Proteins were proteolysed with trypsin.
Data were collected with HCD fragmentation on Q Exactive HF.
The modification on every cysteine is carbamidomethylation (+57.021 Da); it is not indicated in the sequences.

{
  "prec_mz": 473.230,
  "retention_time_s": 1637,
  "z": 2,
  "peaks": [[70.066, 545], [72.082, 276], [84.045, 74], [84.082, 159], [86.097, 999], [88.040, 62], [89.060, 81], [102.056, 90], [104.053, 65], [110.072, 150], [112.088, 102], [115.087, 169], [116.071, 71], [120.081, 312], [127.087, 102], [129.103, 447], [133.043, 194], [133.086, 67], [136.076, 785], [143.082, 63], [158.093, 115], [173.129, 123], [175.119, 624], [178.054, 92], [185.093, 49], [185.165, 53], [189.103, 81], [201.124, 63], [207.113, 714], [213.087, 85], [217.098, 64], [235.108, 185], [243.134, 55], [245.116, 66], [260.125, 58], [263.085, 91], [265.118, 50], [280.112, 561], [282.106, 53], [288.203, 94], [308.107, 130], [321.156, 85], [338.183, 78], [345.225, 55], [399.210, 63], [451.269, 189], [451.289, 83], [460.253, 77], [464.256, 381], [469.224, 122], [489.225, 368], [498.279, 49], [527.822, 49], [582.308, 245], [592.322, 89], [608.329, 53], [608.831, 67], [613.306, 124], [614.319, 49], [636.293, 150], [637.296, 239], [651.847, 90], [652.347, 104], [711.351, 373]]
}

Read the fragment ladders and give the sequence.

With a charge of 2+, the precursor at m/z 473.230 amounts to 944.445 Da as a neutral molecule.

y series (read from the C-terminus; start 19.018, water plus a proton):
y1 175.119: +156.101 = R
y2 338.183: +163.064 = Y
y3 469.224: +131.041 = M
y4 582.308: +113.084 = L/I
y5 711.351: +129.043 = E
What is left from the last y ion to MH+: 234.10 = a gap consistent with A + Y, or F + S, or H + P

Sequence with mass gaps: <234.10>ELMYR. L = Leu or Ile.

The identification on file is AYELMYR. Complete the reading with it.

AY accounts for the 234.10 gap (calc. 234.100).
Total: 944.443 Da calculated, 944.445 Da from the precursor.

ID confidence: 99%
Annotation:
84.045  immonium E-H2O
86.097  immonium L/I
102.056  immonium E
104.053  immonium M
112.088  immonium R-NH3
136.076  immonium Y
158.093  y1-NH3
175.119  y1
207.113  a2
217.098  b2-H2O
235.108  b2
321.156  y2-NH3
338.183  y2
469.224  y3
582.308  y4
711.351  y5